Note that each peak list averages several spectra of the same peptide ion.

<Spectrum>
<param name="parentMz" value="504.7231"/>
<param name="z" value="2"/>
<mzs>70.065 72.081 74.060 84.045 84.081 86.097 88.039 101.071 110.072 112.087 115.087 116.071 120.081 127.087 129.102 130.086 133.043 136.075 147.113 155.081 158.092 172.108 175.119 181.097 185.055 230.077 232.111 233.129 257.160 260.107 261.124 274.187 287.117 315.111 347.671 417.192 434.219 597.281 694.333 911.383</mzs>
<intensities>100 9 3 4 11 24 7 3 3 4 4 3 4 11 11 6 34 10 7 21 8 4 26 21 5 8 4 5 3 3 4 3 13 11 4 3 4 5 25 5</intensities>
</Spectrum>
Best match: PGC(cam)PYC(cam)VR
Conf.: confident
Mods: carbamidomethylation on C3 and carbamidomethylation on C6; Molecular formula: C42H65N13O12S2; Calculated monoisotopic mass: 1007.4317 Da; Intensity explained: 71%; Cleavages seen: 7 of 7; Order not fixed by the main ion series: none
Interpreted peaks: immonium P (70.065) | immonium V (72.081) | immonium R-NH3 (112.087) | a2 (127.087) | immonium C(cam) (133.043) | immonium Y (136.075) | b2 (155.081) | y1-NH3 (158.092) | y1 (175.119) | internal-C(cam)V-CO (232.111) | internal-PY-CO (233.129) | y2-NH3 (257.160) | internal-C(cam)V (260.107) | internal-PY (261.124) | y2 (274.187) | a3 (287.117) | b3 (315.111) | y5++ (347.671) | y3-NH3 (417.192) | y3 (434.219) | y4 (597.281) | y5 (694.333) | y7 (911.383)

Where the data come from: Taxonomy: Escherichia coli. Fragmentation mode: HCD.